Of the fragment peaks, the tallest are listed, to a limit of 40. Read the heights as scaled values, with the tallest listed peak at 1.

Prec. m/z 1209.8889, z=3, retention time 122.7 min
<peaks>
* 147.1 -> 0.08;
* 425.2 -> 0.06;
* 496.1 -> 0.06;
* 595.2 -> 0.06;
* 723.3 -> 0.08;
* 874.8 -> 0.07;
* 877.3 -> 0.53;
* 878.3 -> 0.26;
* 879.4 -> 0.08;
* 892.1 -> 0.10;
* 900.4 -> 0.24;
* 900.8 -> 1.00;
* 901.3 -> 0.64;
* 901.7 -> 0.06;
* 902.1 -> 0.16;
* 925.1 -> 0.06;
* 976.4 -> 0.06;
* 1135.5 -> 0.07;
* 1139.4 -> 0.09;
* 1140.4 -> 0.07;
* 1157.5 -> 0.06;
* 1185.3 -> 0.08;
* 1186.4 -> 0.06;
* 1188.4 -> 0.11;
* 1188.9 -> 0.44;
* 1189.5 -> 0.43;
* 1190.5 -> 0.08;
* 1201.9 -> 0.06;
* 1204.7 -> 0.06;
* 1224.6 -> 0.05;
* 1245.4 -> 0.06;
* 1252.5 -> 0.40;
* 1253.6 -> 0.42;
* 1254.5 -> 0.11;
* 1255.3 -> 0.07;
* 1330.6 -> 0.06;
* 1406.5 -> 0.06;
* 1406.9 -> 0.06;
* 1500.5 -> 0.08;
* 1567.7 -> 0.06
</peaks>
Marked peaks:
147.1 → y1
874.8 → b16(2+)
877.3 → y7
878.3 → y7 iso1
1139.4 → b10
1140.4 → b10 iso1
1157.5 → y31(3+)
1185.3 → y32-17(3+) or y32-18(3+)
1188.9 → y22(2+)
1224.6 → a11
1245.4 → y23(2+)
1252.5 → b11
Peptide call: GTSVM(+15.99)VTHYFLPPDDAVQSDDDSGTVPDYNQLK (tentative, 60%)

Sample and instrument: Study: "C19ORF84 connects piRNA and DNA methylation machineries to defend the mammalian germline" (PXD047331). The analysed material came from Mus musculus. Proteolysis: trypsin. Data were collected with HCD fragmentation on Orbitrap Fusion Lumos. Fragment m/z values are accurate only to about 0.5.